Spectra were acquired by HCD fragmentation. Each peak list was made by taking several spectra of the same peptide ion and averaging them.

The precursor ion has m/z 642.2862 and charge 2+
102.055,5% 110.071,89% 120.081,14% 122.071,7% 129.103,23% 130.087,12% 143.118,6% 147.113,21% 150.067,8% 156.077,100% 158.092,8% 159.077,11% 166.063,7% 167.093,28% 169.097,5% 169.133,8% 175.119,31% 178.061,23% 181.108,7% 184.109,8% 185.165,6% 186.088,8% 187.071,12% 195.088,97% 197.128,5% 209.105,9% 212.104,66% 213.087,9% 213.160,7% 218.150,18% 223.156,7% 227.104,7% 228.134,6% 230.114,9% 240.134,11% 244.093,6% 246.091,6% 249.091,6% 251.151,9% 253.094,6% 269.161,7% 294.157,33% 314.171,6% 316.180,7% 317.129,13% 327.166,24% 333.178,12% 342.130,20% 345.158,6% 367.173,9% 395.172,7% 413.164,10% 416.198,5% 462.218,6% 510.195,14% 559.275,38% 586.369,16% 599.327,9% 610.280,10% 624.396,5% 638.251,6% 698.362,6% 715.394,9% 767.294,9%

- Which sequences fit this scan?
  GEAHDQEFTIH
Conf.: confident

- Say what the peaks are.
  102.055 -> immonium E | 110.071 -> immonium H | 120.081 -> immonium F | 156.077 -> y1 | 159.077 -> a2 | 187.071 -> b2 | 230.114 -> a3 | 251.151 -> y2-H2O | 269.161 -> y2 | 367.173 -> a4 | 395.172 -> b4 | 510.195 -> b5 | 638.251 -> b6 | 767.294 -> b7

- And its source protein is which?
  Ribonuclease 3 (rnc, P0A7Y0), residues 181 to 191.

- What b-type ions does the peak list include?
  b2, b4, b5, b6 and b7.

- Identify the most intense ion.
  Peak m/z 156.077 -> y1: the last residue (H), charge 1+.

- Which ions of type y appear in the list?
  y1 and y2.